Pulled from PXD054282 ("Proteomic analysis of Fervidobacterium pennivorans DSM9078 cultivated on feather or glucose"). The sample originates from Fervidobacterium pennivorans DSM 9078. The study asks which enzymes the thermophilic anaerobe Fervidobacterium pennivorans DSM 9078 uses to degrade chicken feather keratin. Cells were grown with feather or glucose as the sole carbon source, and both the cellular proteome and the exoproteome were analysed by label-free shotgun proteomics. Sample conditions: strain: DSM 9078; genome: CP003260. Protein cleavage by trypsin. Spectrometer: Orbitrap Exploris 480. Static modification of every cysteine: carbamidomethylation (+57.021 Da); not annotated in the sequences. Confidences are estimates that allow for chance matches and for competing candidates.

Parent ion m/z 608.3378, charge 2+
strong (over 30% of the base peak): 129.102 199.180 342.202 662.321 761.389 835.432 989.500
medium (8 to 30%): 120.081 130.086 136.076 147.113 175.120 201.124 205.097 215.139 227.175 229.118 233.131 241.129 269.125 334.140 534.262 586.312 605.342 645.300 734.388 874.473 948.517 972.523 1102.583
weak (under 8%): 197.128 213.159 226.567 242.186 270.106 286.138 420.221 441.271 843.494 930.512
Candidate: ILDLVQNASSR - firm
Molecular formula: C51H90N16O18; Calculated monoisotopic mass: 1214.6619 Da; Intensity explained: 53%; Protein: Heavy metal-translocating P-type ATPase, Cd/Co/Hg/Pb/Zn-transporting (Ferpe_0668, H9UBA2); Precursor neutral mass: 1214.661 Da; Order taken from the database: A8-S10
Marked peaks: y1 at 175.12 | a2 at 199.18 | int LD-CO at 201.12 | int LV at 213.16 | b2 at 227.18 | int LD at 229.12 | b3 at 342.20 | y4 at 420.22 | int LDLV at 441.27 | y5 at 534.26 | y6-NH3 at 645.30 | y6 at 662.32 | y7 at 761.39 | y8 at 874.47 | y9 at 989.50 | y10 at 1102.58